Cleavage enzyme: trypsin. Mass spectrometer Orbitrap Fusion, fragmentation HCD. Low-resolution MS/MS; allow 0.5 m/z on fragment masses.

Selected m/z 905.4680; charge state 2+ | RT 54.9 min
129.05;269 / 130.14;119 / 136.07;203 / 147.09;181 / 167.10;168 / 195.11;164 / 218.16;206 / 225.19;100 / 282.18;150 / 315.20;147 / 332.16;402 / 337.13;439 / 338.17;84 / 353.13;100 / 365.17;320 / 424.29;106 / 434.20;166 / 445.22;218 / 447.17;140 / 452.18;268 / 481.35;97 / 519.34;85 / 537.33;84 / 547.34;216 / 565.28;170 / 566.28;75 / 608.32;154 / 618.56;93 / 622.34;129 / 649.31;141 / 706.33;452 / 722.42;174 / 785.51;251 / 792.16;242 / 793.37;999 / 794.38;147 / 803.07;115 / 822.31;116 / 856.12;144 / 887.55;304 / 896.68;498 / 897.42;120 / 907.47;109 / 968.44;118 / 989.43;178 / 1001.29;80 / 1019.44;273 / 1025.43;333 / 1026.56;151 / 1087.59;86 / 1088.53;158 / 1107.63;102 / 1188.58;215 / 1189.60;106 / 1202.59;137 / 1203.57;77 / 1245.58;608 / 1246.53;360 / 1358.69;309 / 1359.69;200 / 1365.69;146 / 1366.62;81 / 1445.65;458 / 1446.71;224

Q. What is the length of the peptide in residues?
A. It has 17 residues.

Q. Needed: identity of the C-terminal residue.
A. K = lysine.

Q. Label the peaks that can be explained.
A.
147.09  y1 +K
218.16  y2 +A
332.16  y3 +N
445.22  y4 +L
608.32  y5 +Y
722.42  y6 +N
968.44  y8 +FV
1025.43  y9 +G
1188.58  y10 +Y
1245.58  y11 +G
1358.69  y12 +L
1445.65  y13 +S
792.16  y14^2 +H
856.12  y16^2 +AG
365.17  b4
452.18  b5 +S
565.28  b6 +L
622.34  b7 +G
785.51  b8 +Y
989.43  b10 +GF
1088.53  b11 +V
1202.59  b12 +N
1365.69  b13 +Y
129.05  y1-H2O
315.20  y3-NH3
434.20  b5-H2O
547.34  b6-H2O
337.13  a4
424.29  a5
537.33  a6
896.68  prec-H2O^2
136.07  immonium Y
566.28  b6 13C
1026.56  y9 13C
1189.60  y10 13C
1203.57  b12 13C
1246.53  y11 13C
1359.69  y12 13C
1366.62  b13 13C
1446.71  y13 13C

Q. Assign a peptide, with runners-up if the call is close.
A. {"VAGHSLGYGFVNYLNAK": 0.99}

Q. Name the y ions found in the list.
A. y1, y2, y3, y4, y5, y6, y8, y9, y10, y11, y12, y13, y14 and y16.